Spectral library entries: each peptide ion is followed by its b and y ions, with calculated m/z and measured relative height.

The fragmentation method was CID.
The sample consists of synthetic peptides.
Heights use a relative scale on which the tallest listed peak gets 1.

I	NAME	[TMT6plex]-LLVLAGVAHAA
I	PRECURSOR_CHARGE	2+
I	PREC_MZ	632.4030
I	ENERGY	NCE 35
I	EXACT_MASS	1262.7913
# mass/charge,relative abundance,Annotation
552.361,1.00,b9²⁺
587.879,1.00,b10²⁺
966.655,0.57,b8
895.618,0.21,b7
796.549,0.18,b6
298.151,0.08,y3
739.528,0.08,b5
668.491,0.07,b4
555.407,0.06,b3
369.188,0.04,y4
596.315,0.04,y7
456.338,0.03,b2
343.254,0.02,b1
525.278,0.02,y6
709.399,0.02,y8
921.552,0.02,y10
808.468,0.01,y9
END

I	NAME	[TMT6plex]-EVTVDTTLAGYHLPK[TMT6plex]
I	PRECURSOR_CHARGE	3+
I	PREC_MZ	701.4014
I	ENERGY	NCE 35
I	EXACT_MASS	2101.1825
# mass/charge,relative abundance,Annotation
473.328,1.00,y2
758.896,0.64,b12²⁺
815.438,0.45,b13²⁺
586.413,0.21,y3
376.276,0.12,y1
723.471,0.11,y4
773.424,0.11,b5
975.520,0.11,b7
665.390,0.10,y10²⁺
472.282,0.07,y6²⁺
1379.726,0.07,b11
507.800,0.06,y7²⁺
943.556,0.05,y6
1014.593,0.05,y7
362.239,0.04,y4²⁺
1159.641,0.04,b9
1216.662,0.04,b10
359.213,0.03,b1
658.397,0.03,b4
874.472,0.03,b6
1088.604,0.03,b8
443.771,0.02,y5²⁺
458.281,0.02,b2
559.329,0.02,b3
564.342,0.02,y8²⁺
872.496,0.02,y14²⁺
886.535,0.02,y5
772.438,0.01,y12²⁺
822.962,0.01,y13²⁺
END

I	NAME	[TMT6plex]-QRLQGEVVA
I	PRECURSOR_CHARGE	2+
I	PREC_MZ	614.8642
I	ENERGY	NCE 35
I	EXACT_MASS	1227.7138
# mass/charge,relative abundance,Annotation
520.806,1.00,b7²⁺
570.340,0.99,b8²⁺
471.272,0.92,b6²⁺
1040.605,0.22,b7
941.537,0.16,b6
378.240,0.06,b4²⁺
406.751,0.06,b5²⁺
514.330,0.05,b2
755.473,0.04,b4
871.500,0.04,y8
189.123,0.02,y2
358.229,0.02,b1
627.414,0.02,b3
812.494,0.02,b5
END

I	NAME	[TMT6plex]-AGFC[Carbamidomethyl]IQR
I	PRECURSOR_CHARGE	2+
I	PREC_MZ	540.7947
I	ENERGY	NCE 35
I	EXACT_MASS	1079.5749
# mass/charge,relative abundance,Annotation
665.328,1.00,b4
906.471,0.82,b6
778.412,0.81,b5
780.382,0.57,y6
505.297,0.31,b3
175.119,0.26,y1
301.207,0.18,b1
358.229,0.12,b2
576.292,0.12,y4
723.361,0.10,y5
416.262,0.07,y3
303.178,0.06,y2
390.695,0.01,y6²⁺
END

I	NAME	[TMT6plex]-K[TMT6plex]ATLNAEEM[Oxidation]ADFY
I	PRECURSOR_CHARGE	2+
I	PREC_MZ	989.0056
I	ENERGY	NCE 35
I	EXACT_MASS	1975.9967
# mass/charge,relative abundance,Annotation
824.934,1.00,b11²⁺
658.465,0.42,b2
898.469,0.37,b12²⁺
731.902,0.20,b9²⁺
593.863,0.19,b7²⁺
1186.720,0.16,b7
767.421,0.14,b10²⁺
1315.762,0.13,b8
872.597,0.10,b4
1057.677,0.09,b6
587.428,0.08,b1
529.342,0.06,b6²⁺
759.513,0.06,b3
515.214,0.02,y4
1462.798,0.02,b9
662.249,0.01,y5
791.292,0.01,y6
1105.414,0.01,y9
END

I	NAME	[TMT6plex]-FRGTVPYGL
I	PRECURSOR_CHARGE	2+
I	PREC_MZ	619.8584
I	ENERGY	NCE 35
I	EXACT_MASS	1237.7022
# mass/charge,relative abundance,Annotation
790.477,1.00,b5
554.311,0.98,b8²⁺
525.800,0.87,b7²⁺
444.269,0.67,b6²⁺
449.239,0.67,y4
395.742,0.20,b5²⁺
1050.593,0.13,b7
691.409,0.12,b4
352.187,0.10,y3
346.208,0.08,b4²⁺
533.340,0.08,b2
377.239,0.07,b1
548.308,0.07,y5
1107.615,0.07,b8
862.478,0.05,y8
189.123,0.03,y2
590.361,0.03,b3
END

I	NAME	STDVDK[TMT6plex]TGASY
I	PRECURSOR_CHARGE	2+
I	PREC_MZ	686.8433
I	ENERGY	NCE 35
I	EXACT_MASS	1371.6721
# mass/charge,relative abundance,Annotation
596.306,1.00,b10²⁺
1104.573,0.76,b9
875.467,0.72,b6
552.790,0.53,b9²⁺
970.504,0.51,y7
976.515,0.48,b7
269.113,0.47,y2
535.290,0.44,y8²⁺
498.219,0.35,y5
1033.536,0.23,b8
855.477,0.22,y6
592.803,0.20,y9²⁺
518.209,0.17,b5
304.114,0.14,b3
403.182,0.12,b4
488.761,0.09,b7²⁺
643.327,0.09,y10²⁺
340.150,0.07,y3
397.172,0.07,y4
485.756,0.06,y7²⁺
517.272,0.06,b8²⁺
1069.573,0.05,y8
1184.600,0.04,y9
428.242,0.02,y6²⁺
1191.605,0.02,b10
438.237,0.01,b6²⁺
END

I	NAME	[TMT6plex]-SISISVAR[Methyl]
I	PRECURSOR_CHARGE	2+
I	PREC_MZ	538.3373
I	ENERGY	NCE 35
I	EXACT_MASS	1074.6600
# mass/charge,relative abundance,Annotation
887.540,1.00,b7
646.388,0.59,y6
717.434,0.59,b5
816.503,0.55,b6
759.472,0.48,y7
189.135,0.36,y1
317.202,0.33,b1
630.402,0.29,b4
517.318,0.26,b3
430.286,0.24,b2
446.272,0.16,y4
559.356,0.14,y5
359.240,0.07,y3
260.172,0.02,y2
END